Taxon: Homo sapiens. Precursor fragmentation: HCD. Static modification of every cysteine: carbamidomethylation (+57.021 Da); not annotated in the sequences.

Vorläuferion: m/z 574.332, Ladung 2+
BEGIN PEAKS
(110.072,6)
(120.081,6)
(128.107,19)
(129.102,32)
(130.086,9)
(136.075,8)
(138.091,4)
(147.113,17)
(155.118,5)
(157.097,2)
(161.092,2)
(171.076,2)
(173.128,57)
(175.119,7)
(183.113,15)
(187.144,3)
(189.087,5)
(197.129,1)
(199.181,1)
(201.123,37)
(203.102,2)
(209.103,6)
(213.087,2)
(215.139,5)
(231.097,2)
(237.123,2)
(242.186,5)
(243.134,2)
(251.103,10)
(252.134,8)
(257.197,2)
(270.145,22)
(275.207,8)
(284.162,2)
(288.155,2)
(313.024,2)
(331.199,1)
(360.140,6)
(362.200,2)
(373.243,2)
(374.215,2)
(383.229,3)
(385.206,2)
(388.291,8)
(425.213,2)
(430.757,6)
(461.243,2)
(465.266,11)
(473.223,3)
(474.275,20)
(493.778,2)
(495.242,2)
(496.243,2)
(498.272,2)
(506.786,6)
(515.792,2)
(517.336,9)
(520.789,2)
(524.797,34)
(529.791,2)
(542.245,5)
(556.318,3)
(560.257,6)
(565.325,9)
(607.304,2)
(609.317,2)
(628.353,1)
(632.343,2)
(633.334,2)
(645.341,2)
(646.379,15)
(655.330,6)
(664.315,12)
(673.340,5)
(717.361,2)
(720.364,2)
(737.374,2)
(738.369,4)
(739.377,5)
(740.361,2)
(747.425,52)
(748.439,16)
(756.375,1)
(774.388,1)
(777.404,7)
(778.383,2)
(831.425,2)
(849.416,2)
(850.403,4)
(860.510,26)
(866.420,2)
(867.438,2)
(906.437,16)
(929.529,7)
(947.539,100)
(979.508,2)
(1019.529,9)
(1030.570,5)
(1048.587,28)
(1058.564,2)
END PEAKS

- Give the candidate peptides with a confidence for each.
  VTSLTEELKK (99%)

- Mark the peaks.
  {"y1-18": 129.102, "y1-17": 130.086, "y1": 147.113, "int(TS-28)": 161.092, "int(TS-18)": 171.076, "a2": 173.128, "b2-18": 183.113, "int(LT-28)": 187.144, "int(TS)": 189.087, "int(LT-18)": 197.129, "b2": 201.123, "int(TE-28)": 203.102, "int(TE-18)": 213.087, "int(LT)": 215.139, "int(TE)": 231.097, "int(LK)": 242.186, "int(EL)": 243.134, "y2-18": 257.197, "b3-18": 270.145, "y2": 275.207, "b3": 288.155, "int(TEE)": 360.140, "y6^2": 374.215, "b4-18": 383.229, "y3": 388.291, "y7^2": 430.757, "y8-18^2": 465.266, "int(LTEE)": 473.223, "y8^2": 474.275, "y9-18^2": 515.792, "y4": 517.336, "y9^2": 524.797, "parent-18^2": 565.325, "y5": 646.379, "y6": 747.425, "y7": 860.510, "y8-18": 929.529, "y8": 947.539, "y9-18": 1030.570, "y9": 1048.587}